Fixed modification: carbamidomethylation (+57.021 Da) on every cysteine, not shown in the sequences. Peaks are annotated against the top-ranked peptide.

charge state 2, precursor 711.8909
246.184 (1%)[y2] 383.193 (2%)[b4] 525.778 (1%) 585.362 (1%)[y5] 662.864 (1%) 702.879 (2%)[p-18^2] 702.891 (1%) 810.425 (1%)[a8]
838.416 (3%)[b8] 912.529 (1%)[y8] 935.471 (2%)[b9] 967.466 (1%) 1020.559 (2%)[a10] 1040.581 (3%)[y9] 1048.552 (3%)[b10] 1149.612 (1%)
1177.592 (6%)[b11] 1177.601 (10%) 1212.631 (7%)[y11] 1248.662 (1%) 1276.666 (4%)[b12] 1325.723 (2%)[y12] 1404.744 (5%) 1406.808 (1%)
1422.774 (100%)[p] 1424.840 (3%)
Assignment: PIGDQGRNPIEVK (prob. 0.99)
Modified residues: none
Calculated monoisotopic mass: 1421.7627 Da
Mass error: +3.2 ppm
Bonds covered: 9 of 12
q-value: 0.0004
Cleavage: one end was not made by the enzyme

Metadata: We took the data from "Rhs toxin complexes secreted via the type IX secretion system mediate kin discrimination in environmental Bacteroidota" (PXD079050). Sampled organism(s): Chryseobacterium nematophagum. Sample details: material: culture supernatant (secreted proteins); genotype: wild type; time: overnight culture; extract: TCA precipitation. Digest: trypsin. Source instrument: timsTOF HT.